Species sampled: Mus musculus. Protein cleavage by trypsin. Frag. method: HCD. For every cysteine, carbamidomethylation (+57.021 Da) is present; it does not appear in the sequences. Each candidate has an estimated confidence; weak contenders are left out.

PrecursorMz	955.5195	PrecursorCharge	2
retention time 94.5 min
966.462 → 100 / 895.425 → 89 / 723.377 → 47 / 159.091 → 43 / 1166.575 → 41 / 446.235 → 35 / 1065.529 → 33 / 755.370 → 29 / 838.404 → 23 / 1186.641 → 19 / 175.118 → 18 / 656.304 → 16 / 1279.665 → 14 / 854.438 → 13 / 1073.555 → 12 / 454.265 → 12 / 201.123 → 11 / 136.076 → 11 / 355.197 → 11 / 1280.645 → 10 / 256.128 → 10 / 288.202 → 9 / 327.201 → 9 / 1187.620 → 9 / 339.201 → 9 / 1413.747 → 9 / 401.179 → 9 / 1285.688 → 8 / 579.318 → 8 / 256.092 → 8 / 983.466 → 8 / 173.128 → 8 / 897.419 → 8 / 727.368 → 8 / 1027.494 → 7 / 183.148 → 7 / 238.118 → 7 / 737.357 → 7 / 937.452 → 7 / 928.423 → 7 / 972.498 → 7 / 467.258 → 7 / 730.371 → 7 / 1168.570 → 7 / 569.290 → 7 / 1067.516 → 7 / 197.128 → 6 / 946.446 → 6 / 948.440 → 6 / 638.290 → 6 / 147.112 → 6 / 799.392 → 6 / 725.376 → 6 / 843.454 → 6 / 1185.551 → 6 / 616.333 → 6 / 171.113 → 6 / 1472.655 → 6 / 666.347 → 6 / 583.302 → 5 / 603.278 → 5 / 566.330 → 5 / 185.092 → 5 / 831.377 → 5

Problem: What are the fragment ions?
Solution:
- 175.118: y1
- 446.235: y4
- 616.333: y6
- 730.371: y7
- 843.454: y8
- 972.498: y9
- 1073.555: y10
- 1186.641: y11
- 1285.688: y12
- 1413.747: y13
- 256.128: b3
- 238.118: b3-H2O

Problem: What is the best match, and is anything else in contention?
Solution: ASPLQQVLTELNGIPSSR - 99%

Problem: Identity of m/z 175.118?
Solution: The peak at m/z 175.118 is y1: the last residue (R), charge 1+.

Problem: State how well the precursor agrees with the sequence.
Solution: Theoretical m/z 955.5207; mass error -1.3 ppm.